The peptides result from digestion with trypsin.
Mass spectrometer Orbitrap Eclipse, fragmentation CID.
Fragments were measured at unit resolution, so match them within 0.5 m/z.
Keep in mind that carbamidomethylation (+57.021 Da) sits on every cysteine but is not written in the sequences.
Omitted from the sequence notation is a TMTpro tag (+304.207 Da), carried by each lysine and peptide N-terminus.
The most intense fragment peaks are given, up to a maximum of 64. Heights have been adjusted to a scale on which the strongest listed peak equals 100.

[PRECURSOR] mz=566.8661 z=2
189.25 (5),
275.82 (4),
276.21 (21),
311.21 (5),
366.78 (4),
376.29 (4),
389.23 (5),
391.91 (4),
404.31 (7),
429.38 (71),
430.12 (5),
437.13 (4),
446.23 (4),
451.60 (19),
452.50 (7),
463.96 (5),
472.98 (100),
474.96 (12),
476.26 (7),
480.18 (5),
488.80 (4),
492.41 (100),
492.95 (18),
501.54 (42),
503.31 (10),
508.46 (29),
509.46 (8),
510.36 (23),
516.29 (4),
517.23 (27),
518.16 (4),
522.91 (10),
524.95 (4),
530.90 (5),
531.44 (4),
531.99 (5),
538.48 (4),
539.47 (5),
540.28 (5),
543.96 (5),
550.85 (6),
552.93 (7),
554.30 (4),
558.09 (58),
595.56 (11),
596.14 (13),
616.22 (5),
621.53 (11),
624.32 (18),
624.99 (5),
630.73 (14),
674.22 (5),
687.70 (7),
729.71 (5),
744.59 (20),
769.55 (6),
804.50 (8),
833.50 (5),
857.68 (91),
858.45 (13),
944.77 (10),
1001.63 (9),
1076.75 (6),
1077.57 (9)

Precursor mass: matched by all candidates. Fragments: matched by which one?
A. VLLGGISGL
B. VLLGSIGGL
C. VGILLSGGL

Best fit: A

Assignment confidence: 99%
Identified fragments:
189.25 y2+
276.21 y3+
376.29 a1+
389.23 y4+
404.31 b1+
446.23 y5+
503.31 y6+
517.23 b2+
518.16 b2+ iso1
558.09 prec-H2O++
630.73 b3+
687.70 b4+
729.71 y8+
744.59 b5+
857.68 b6+
944.77 b7+
1001.63 b8+